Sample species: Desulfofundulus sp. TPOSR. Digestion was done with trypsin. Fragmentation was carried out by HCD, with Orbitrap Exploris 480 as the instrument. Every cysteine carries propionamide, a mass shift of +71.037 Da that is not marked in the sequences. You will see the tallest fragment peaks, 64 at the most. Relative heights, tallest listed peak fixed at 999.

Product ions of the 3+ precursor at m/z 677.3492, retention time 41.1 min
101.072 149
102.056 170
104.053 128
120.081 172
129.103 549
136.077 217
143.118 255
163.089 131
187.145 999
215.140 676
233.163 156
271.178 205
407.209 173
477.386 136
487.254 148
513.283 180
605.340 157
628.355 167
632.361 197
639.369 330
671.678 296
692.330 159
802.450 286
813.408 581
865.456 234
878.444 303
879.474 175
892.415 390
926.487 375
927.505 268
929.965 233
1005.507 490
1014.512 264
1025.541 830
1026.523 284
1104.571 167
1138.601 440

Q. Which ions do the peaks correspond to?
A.
* 639.369 = y5
* 813.408 = y6
* 407.209 = y6^2
* 926.487 = y7
* 1025.541 = y8
* 513.283 = y8^2
* 605.340 = y10^2
* 865.456 = y14^2
* 692.330 = b6
* 892.415 = b8
* 1005.507 = b9
* 1104.571 = b10
* 271.178 = y2-NH3
* 671.678 = precursor-NH3^3
* 102.056 = imm(E)
* 136.077 = imm(Y)

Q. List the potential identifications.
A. KGDYIDEAIVLCHDVLR
Confidence: 0.90